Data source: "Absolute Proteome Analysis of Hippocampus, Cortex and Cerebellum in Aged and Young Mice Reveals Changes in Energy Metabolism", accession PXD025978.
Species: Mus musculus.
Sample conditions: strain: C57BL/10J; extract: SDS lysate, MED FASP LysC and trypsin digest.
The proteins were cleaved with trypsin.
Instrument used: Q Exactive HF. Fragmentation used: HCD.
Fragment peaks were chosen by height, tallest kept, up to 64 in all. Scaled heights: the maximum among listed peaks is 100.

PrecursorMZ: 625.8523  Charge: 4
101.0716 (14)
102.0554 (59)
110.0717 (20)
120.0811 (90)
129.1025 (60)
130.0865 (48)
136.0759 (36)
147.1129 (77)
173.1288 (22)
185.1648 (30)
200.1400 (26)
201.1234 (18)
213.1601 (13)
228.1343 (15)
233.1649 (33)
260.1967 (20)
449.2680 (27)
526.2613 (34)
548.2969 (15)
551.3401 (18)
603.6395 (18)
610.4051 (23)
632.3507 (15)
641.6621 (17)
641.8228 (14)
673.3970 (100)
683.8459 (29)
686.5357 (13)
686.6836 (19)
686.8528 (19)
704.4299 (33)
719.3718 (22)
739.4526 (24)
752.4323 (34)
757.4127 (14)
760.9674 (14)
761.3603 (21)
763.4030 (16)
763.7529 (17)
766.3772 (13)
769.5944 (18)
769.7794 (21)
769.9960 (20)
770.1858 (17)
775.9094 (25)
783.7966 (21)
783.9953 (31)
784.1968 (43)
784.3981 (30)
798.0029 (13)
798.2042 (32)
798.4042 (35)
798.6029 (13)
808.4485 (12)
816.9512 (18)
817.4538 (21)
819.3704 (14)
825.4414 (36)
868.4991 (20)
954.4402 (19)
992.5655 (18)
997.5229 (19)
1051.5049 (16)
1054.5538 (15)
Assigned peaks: imm(Q) at 101.07, imm(E) at 102.06, imm(F) at 120.08, y1-H2O at 129.10, y1-NH3 at 130.09, y1 at 147.11, a2 at 185.16, b2 at 213.16, b4-NH3^2 at 233.16, y2 at 260.20, y12^3 at 449.27, y10^2 at 551.34, b5 at 610.41, y12^2 at 673.40, b6 at 739.45, y14^2 at 752.43, y20^3 at 763.40, y15-NH3^2 at 808.45, y15^2 at 816.95, y15^2 M+1 at 817.45, b7 at 868.50, b8 at 997.52, b9 at 1054.55
Rank 1: VIRLQEEEGTPFTAIREASLLK 0.90
Mods: none
Chemical formula: C111H186N30O35
Error: +4.2 ppm
Bond coverage: 10 of 21
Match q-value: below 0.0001
Source protein: Cyclin-dependent kinase 14 (Cdk14, O35495)
Position in protein: 165-186
Organism: Mus musculus
Residues whose order the peaks leave open: V1-I2, R3-Q5, P11-F12, T13-L20